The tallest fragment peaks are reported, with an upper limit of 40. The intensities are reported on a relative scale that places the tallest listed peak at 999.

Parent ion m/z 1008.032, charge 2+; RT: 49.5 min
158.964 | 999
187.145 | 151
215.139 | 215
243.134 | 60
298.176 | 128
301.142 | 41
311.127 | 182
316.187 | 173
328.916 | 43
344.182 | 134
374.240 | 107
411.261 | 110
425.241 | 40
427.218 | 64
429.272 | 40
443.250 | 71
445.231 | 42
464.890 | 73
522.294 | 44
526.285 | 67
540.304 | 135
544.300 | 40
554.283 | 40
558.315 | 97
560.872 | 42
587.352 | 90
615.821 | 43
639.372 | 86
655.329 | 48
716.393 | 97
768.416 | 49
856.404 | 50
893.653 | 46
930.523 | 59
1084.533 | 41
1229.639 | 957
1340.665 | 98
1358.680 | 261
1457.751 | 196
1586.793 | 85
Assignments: 374.240 [y3]; 587.352 [y5]; 716.393 [y6]; 930.523 [y8]; 1229.639 [y11]; 1358.680 [y12]; 1457.751 [y13]; 1586.793 [y14]; 215.139 [b2]; 316.187 [b3]; 429.272 [b4]; 558.315 [b5]; 1340.665 [y12-18]; 298.176 [b3-18]; 411.261 [b4-18]; 540.304 [b5-18]; 639.372 [b6-18]; 768.416 [b7-18]; 187.145 [a2]; 243.134 [internal-LE]; 344.182 [internal-TLE]; 443.250 [internal-TLEV]
Sequence: TITLEVEPSDTIENVK[+27.9949]AK
Assignment confidence: fairly confident
Other candidates: none
PTMs: formylation on K16; Calculated monoisotopic mass: 2014.0470 Da; Intensity explained: 64%; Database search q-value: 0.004; Precursor neutral mass: 2014.049 Da; Residues the ladder does not order: T1-I2, P8-D10, T11-I12, N14-V15, K16-K18

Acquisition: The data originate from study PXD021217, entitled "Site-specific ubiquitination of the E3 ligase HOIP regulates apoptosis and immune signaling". Organism(s): Homo sapiens. Experimental condition: strain: HEK293T; material: cells; extract: GST-linear TUBE pulldown, in-gel tryptic digest. Proteins were proteolysed with trypsin. Data were collected with HCD fragmentation on Q Exactive.